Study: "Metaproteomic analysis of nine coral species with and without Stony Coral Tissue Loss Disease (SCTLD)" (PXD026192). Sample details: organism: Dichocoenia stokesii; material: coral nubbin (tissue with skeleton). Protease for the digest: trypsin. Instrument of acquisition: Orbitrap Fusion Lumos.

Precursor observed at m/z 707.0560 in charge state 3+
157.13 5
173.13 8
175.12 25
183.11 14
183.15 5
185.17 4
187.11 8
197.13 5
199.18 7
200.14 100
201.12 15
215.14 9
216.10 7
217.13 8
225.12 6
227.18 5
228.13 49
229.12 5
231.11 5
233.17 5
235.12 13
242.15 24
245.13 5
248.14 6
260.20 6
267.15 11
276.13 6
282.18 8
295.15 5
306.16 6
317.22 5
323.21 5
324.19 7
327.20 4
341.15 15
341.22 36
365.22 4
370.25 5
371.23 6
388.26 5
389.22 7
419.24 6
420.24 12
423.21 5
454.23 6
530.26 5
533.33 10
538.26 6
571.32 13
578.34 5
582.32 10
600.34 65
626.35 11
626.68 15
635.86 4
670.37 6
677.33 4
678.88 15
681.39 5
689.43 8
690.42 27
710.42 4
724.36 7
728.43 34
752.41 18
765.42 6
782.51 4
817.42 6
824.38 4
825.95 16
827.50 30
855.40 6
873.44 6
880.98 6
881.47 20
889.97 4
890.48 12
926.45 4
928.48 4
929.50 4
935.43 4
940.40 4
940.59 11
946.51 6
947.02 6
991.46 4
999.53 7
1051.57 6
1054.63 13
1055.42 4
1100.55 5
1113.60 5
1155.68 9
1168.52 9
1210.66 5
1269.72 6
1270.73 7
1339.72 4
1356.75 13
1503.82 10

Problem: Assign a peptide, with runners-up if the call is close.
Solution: NLLQFFSNTNIVKPDQIK (confidence 99%)

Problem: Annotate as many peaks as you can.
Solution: 260.20 y2 | 388.26 y3 | 600.34 y5 | 728.43 y6 | 827.50 y7 | 940.59 y8 | 1054.63 y9 | 1155.68 y10 | 578.34 y10++ | 1269.72 y11 | 1356.75 y12 | 678.88 y12++ | 1503.82 y13 | 752.41 y13++ | 825.95 y14++ | 889.97 y15++ | 946.51 y16++ | 228.13 b2 | 341.22 b3 | 370.25 y3-H2O | 371.23 y3-NH3 | 582.32 y5-H2O | 710.42 y6-H2O | 626.35 y11-H2O++ | 1339.72 y12-NH3 | 670.37 y12-NH3++ | 817.42 y14-NH3++ | 880.98 y15-H2O++ | 881.47 y15-NH3++ | 323.21 b3-H2O | 324.19 b3-NH3 | 200.14 a2 | 199.18 int LL-CO | 216.10 int NT | 227.18 int LL | 242.15 int LQ | 248.14 int QF-CO | 267.15 int FF-CO | 276.13 int QF | 295.15 int FF | 327.20 int NIV | 341.15 int PDQ | 389.22 int LQF | 423.21 int QFF | 454.23 int PDQI | 1270.73 y11 isotope

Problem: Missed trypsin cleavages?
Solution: No missed sites.